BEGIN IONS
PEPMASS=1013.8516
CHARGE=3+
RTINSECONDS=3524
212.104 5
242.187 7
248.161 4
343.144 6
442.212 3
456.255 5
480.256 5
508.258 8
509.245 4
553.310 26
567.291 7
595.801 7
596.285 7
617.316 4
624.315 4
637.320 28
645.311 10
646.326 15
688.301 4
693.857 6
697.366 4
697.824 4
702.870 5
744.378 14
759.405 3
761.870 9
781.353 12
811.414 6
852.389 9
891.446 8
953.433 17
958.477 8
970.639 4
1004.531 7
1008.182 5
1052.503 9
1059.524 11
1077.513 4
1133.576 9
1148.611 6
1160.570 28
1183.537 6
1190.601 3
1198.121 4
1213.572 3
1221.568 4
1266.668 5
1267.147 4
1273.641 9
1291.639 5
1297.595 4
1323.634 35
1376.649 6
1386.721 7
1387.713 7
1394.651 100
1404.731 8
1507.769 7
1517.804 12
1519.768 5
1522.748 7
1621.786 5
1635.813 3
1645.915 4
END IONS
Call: ALADHHVFLEGTLLKPNMVTSGQSCSRK (very strong, 99%)
Modified residues: none; Formula: C131H215N39O40S2; Theoretical neutral mass: 3038.5430 Da; Explained intensity: 68%; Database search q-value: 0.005; Observed mass: 3038.533 Da
Annotation:
ion	m/z
y_13	1394.65
b_12-H2O²⁺	637.32
y_9	953.43
b_12²⁺	646.33
b_7	744.38
b_14	1517.80
b_6	645.31
y_8	852.39
y_10	1052.50
b_12-H2O	1273.64
y_14²⁺	761.87
b_10	1133.58
b_5	508.26
b_13	1404.73
b_8	891.45
y_14	1522.75
b_9	1004.53
b_10²⁺	567.29
b_13-H2O iso1	1387.71
internal LK	242.19
b_13-H2O	1386.72
b_11²⁺	595.80
y_13-H2O	1376.65
y_11	1183.54
b_13-H2O²⁺	693.86
internal PNM	343.14
y_21²⁺	1148.61
y_23²⁺	1266.67
p-NH3³⁺	1008.18
b_13²⁺	702.87
b_12	1291.64
a_5	480.26
internal PN	212.10
y_13²⁺	697.82
y_22²⁺	1198.12
a_6	617.32
y_12	1297.60
b_15	1645.92
internal PNMV	442.21
b_11	1190.60
y_15	1635.81
b_14²⁺	759.41

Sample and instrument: The sample derives from Dreissena polymorpha. Protease used: trypsin. Data were collected on Q Exactive.